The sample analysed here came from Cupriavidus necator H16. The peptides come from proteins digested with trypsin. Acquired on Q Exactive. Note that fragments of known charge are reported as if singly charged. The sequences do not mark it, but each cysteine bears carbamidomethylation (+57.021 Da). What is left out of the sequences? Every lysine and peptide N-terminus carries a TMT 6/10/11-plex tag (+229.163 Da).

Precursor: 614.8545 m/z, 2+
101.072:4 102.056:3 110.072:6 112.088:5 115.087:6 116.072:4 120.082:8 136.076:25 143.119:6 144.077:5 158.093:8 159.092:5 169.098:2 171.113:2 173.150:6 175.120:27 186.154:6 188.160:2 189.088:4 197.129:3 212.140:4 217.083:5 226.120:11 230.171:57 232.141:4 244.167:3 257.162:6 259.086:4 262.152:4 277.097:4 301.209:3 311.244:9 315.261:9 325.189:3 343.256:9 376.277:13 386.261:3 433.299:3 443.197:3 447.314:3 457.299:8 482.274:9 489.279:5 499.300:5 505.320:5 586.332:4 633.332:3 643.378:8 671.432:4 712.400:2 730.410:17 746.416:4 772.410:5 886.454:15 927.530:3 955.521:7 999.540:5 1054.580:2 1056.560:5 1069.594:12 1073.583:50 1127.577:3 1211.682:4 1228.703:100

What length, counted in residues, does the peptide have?
Residues: 8.

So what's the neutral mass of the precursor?
Multiplying (m/z − 1.00728) by 2 gives a neutral mass of 1227.694 Da.

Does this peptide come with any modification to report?
None.

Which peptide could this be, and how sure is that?
INWSPQVR
How sure: 99%

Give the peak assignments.
101.072,imm. Q
112.088,imm. R-NH3
158.093,y1-NH3+
159.092,imm. W
175.120,y1+
230.171,cleaved tag
257.162,y2-NH3+
315.261,a1+
325.189,internal PQV
343.256,b1+
457.299,b2+
482.274,y4-NH3+
499.300,y4+
586.332,y5+
643.378,b3+
712.400,b4-H2O+
730.410,b4+
772.410,y6+
886.454,y7+
927.530,a6+
955.521,b6+
1228.703,precursor+

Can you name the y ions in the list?
y1, y4, y5, y6 and y7.